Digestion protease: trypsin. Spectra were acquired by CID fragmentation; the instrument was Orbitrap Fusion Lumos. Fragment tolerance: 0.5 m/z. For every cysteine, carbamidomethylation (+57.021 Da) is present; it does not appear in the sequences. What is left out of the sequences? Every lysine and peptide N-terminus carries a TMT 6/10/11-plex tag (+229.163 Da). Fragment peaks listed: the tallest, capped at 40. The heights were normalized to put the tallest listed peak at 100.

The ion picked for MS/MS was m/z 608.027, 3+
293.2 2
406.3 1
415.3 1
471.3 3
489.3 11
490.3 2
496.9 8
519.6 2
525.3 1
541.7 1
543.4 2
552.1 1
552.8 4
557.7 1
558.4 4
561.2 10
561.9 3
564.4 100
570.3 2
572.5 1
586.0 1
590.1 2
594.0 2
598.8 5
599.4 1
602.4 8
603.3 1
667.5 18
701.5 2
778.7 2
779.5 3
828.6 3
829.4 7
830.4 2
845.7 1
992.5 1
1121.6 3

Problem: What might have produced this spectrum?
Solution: QVVDSAYEVIKL [confident]

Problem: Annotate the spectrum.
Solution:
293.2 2 unknown
406.3 1 unknown
415.3 1 unknown
471.3 3 y2-H2O
489.3 11 y2
490.3 2 y2+i
496.9 8 b7(2+)
519.6 2 unknown
525.3 1 unknown
541.7 1 unknown
543.4 2 unknown
552.1 1 unknown
552.8 4 unknown
557.7 1 unknown
558.4 4 unknown
561.2 10 b8(2+)
561.9 3 unknown
564.4 100 b11(3+)
570.3 2 unknown
572.5 1 unknown
586.0 1 unknown
590.1 2 unknown
594.0 2 unknown
598.8 5 unknown
599.4 1 unknown
602.4 8 y3
603.3 1 y3+i
667.5 18 b10(2+)
701.5 2 unknown
778.7 2 unknown
779.5 3 unknown
828.6 3 unknown
829.4 7 b6
830.4 2 unknown
845.7 1 unknown
992.5 1 b7
1121.6 3 b8

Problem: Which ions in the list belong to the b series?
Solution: b6, b7, b8, b10 and b11.

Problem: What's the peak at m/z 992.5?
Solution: m/z 992.5 = b7; the first 7 residues (QVVDSAY), charge 1+.